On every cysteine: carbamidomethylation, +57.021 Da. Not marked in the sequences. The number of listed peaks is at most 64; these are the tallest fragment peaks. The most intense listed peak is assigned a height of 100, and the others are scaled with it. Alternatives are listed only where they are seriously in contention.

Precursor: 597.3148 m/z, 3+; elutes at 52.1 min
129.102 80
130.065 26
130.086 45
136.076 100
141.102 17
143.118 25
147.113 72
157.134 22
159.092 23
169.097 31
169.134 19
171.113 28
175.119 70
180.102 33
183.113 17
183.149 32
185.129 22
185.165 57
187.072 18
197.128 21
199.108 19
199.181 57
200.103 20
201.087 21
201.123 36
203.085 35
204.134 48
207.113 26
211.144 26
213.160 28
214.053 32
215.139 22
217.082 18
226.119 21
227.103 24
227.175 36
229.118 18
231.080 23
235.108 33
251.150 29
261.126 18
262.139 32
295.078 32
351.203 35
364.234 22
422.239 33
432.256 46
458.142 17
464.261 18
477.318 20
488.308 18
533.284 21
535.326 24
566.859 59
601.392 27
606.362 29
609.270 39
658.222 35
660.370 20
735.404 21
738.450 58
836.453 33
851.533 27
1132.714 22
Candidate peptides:
- M[Oxidation]M[Oxidation]YAEPAILHLLLDK - very high
Mass error: +4.0 ppm; Explained intensity: 34%; Protein: Uroporphyrinogen decarboxylase (hemE, B6ENB7); Position in protein: 170-184; Protein's organism: Aliivibrio salmonicida; Observed mass: 1788.923 Da; Order taken from the database: A4-E5, P6-I8
Fragment annotation: 147.113: y1 | 262.139: y2 | 488.308: y4 | 601.392: y5 | 738.450: y6 | 851.533: y7 | 1132.714: y10 | 566.859: y10 2+ | 295.078: b2 | 458.142: b3 | 658.222: b5 | 129.102: y1-H2O | 130.086: y1-NH3 | 231.080: b2-CH4SO | 364.234: internal ILH | 477.318: internal ILHL | 136.076: immonium Y

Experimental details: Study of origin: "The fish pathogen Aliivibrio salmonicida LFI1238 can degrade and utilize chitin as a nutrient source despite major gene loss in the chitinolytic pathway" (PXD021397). Sample origin: Aliivibrio salmonicida LFI1238. Digestion: trypsin. Instrument used: Q Exactive. Fragmentation used: HCD.